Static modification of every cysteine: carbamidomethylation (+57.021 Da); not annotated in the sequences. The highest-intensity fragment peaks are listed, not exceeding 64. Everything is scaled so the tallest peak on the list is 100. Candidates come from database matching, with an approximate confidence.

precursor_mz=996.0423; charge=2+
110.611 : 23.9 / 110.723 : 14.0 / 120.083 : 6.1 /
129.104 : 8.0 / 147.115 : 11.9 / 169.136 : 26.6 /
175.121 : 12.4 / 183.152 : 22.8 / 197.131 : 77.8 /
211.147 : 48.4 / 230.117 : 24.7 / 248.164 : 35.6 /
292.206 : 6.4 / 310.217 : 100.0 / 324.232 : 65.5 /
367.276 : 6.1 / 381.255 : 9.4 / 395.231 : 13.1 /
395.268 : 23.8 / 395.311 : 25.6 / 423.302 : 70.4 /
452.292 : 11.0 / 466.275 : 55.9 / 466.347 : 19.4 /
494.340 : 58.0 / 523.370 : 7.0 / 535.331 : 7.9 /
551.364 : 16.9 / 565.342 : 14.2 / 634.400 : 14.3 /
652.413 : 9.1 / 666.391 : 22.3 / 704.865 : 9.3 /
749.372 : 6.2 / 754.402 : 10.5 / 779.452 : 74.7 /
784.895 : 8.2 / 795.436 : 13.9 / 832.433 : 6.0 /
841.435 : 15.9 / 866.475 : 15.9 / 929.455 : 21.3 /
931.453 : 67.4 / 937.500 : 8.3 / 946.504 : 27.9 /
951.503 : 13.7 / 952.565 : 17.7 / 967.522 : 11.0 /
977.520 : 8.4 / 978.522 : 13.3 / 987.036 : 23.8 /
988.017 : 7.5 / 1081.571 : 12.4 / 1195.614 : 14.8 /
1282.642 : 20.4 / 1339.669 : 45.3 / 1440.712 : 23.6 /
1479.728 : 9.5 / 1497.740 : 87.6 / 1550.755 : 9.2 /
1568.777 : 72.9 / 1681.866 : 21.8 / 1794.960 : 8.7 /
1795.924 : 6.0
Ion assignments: 147.115 -> y1; 248.164 -> y2; 395.231 -> y3; 466.275 -> y4; 565.342 -> y5; 666.391 -> y6; 795.436 -> y7; 866.475 -> y8; 967.522 -> y9; 1081.571 -> y10; 1195.614 -> y11; 1282.642 -> y12; 1339.669 -> y13; 1440.712 -> y14; 1497.740 -> y15; 749.372 -> y15^2; 1568.777 -> y16; 784.895 -> y16^2; 1681.866 -> y17; 841.435 -> y17^2; 1794.960 -> y18; 946.504 -> y19^2; 197.131 -> b2; 310.217 -> b3; 423.302 -> b4; 494.340 -> b5; 551.364 -> b6; 652.413 -> b7; 129.104 -> y1-H2O; 1479.728 -> y15-H2O; 1550.755 -> y16-H2O; 832.433 -> y17-H2O^2; 937.500 -> y19-H2O^2; 292.206 -> b3-H2O; 634.400 -> b7-H2O; 169.136 -> a2; 466.347 -> a5; 523.370 -> a6; 987.036 -> prec-H2O^2; 183.152 -> int(PI-CO); 211.147 -> int(PI); 230.117 -> int(AGT); 324.232 -> int(PII); 395.268 -> int(PIIA); 452.292 -> int(PIIAG); 120.083 -> imm. F
Plausible peptides:
* VPIIAGTGSNNTAETVAFTK	99%
Molecular formula: C87H143N23O30
Calculated mass: 1990.0371 Da
Mass error: +16.5 ppm
Matched intensity: 78%
Backbone bonds with an ion: 19 of 19
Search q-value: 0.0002
Source protein: 4-hydroxy-tetrahydrodipicolinate synthase (dapA, A0AAW8R7C0)
Position in protein: 74-93
Species: Carnobacterium divergens
Precursor neutral mass: 1990.070 Da
Order taken from the database: none

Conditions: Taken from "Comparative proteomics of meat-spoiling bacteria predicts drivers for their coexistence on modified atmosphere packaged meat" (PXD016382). The protease here was trypsin. Recorded with HCD fragmentation (instrument: Q Exactive HF-X).